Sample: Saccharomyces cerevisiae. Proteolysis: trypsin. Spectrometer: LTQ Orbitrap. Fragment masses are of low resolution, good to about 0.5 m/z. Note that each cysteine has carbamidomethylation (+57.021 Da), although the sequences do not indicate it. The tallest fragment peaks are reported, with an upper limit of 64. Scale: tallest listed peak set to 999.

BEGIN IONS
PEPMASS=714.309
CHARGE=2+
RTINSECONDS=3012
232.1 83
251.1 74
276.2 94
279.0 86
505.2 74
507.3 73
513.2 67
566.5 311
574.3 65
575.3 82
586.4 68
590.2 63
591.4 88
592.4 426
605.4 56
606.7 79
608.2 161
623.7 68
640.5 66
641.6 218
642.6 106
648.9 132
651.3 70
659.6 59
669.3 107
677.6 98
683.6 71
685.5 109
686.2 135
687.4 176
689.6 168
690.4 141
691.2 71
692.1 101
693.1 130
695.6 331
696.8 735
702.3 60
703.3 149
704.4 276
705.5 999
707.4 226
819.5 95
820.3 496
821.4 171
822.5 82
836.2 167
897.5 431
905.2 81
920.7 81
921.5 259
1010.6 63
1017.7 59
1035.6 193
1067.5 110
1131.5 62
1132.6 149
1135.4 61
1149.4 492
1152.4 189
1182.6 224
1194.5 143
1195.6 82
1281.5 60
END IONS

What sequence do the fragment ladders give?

At charge 2+, a precursor m/z of 714.309 gives a neutral mass of 1426.603 Da.

From the C-terminus, the y series, with water plus one proton (19.018) as its origin:
y2 276.2: +257.2 = a gap that may be A + W, or C(+57.02) + P, or E + K/Q, or R + T (this step gives no order)
y4 505.2: +229.0 = a gap that may be D + N, or K/Q + T (this step gives no order)
y5 592.4: +87.2 = S
y6 707.4: +115.0 = D
y7 820.3: +112.9 = L/I
y8 921.5: +101.2 = T
y9 1035.6: +114.1 = N
y10 1149.4: +113.8 = N
From the end of the y ladder to the whole peptide (MH+): 278.2 = a gap that may be D + Y, or F + M, or M + M(+15.99) (this step gives no order)

We read the b series from the N-terminus, starting from a proton (1.007):
b2 279.0: +278.0 = a gap that may be D + Y, or F + M, or M + M(+15.99) (this step gives no order)
b4 507.3: +228.3 = a gap that may be D + L/I, or E + V, or M + P, or N + N (this step gives no order)
b5 608.2: +100.9 = T
b7 836.2: +228.0 = a gap that may be D + L/I, or E + V, or M + P, or N + N (this step gives no order)
b ion 1152.4: +316.2 = a gap that may be C(+57.02) + R (this step gives no order)
b ion 1281.5: +129.1 = E
What remains between the final b ion and the whole peptide (MH+, less water)? 128.1 = K/Q

Sequence with mass gaps: {278.0}NNTLDS{229.0}E(K/Q). Leu and Ile weigh the same, so both are written L.

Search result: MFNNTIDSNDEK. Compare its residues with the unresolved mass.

Gap 278.0 -> MF (278.109)
Gap 229.0 -> ND (229.070)
Whole peptide: calculated 1426.603 Da, measured 1426.603.

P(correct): 0.99
Labelled peaks: 251.1 is a2, 276.2 is y2, 279.0 is b2, 505.2 is y4, 507.3 is b4, 574.3 is y5-H2O, 575.3 is y10++ or y5-NH3, 590.2 is b5-H2O, 591.4 is b5-NH3, 592.4 is y5, 608.2 is b5, 648.9 is y11++, 703.3 is b6-H2O, 704.4 is b6-NH3, 705.5 is precursor-H2O++, 707.4 is y6, 820.3 is y7, 821.4 is y7 M+1, 836.2 is b7, 905.2 is b8-H2O, 921.5 is y8, 1035.6 is y9, 1131.5 is y10-H2O, 1135.4 is b10-NH3, 1149.4 is y10, 1152.4 is b10, 1281.5 is b11